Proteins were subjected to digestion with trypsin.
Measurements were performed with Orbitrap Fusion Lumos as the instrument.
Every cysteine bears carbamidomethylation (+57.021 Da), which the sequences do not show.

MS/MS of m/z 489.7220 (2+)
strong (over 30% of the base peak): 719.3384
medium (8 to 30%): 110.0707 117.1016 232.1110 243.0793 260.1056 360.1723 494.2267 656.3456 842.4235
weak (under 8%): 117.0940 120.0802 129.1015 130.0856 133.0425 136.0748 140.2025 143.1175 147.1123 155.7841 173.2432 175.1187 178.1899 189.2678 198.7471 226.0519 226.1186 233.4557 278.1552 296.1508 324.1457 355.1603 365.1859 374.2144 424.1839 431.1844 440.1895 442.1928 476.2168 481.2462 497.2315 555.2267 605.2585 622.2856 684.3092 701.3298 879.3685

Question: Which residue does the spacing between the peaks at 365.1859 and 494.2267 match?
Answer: It works out to 129.0408, which fits glutamate (E) (residue mass 129.0426).

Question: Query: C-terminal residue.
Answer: Lysine [K].

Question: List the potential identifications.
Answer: {"VCPQESMK": "99%"}

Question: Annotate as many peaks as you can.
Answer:
m/z 147.1123: y1
m/z 278.1552: y2
m/z 365.1859: y3
m/z 494.2267: y4
m/z 622.2856: y5
m/z 719.3384: y6
m/z 360.1723: y6^2+
m/z 879.3685: y7
m/z 440.1895: y7^2+
m/z 260.1056: b2
m/z 129.1015: y1-H2O
m/z 130.0856: y1-NH3
m/z 476.2168: y4-H2O
m/z 605.2585: y5-NH3
m/z 701.3298: y6-H2O
m/z 431.1844: y7-H2O^2+
m/z 232.1110: a2
m/z 226.1186: PQ internal
m/z 355.1603: PQE internal
m/z 442.1928: PQES internal
m/z 133.0425: imm C(cam)

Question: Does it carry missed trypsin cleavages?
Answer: Zero.